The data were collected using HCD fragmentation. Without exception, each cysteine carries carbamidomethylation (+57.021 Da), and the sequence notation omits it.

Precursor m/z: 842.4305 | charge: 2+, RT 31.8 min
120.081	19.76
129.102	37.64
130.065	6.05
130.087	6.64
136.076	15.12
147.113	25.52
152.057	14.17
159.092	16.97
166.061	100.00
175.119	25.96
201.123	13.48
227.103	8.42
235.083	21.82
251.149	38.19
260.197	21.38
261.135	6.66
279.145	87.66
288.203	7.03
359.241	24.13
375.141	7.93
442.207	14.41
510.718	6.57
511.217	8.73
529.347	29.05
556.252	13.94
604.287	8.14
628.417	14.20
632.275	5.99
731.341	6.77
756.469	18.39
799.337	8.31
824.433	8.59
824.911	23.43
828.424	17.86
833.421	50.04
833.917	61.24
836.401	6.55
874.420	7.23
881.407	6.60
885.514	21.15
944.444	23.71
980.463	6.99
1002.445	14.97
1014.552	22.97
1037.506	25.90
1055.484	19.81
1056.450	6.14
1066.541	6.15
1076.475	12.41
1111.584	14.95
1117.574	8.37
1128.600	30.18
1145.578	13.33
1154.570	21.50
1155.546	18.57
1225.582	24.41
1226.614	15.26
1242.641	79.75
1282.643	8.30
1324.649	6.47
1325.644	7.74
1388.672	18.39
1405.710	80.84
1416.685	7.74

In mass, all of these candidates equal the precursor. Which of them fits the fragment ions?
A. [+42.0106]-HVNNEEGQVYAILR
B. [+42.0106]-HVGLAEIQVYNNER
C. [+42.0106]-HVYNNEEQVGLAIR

Candidate C.

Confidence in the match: very likely, 90%
Identified fragments:
* 175.119 = y1
* 288.203 = y2
* 359.241 = y3
* 529.347 = y5
* 628.417 = y6
* 756.469 = y7
* 885.514 = y8
* 1014.552 = y9
* 1128.600 = y10
* 1242.641 = y11
* 1405.710 = y12
* 279.145 = b2
* 442.207 = b3
* 556.252 = b4
* 799.337 = b6
* 1056.450 = b8
* 1111.584 = y10-17
* 1388.672 = y12-17
* 261.135 = b2-18
* 251.149 = a2
* 833.421 = parent-18^2+
* 833.917 = parent-17^2+
* 136.076 = Y immonium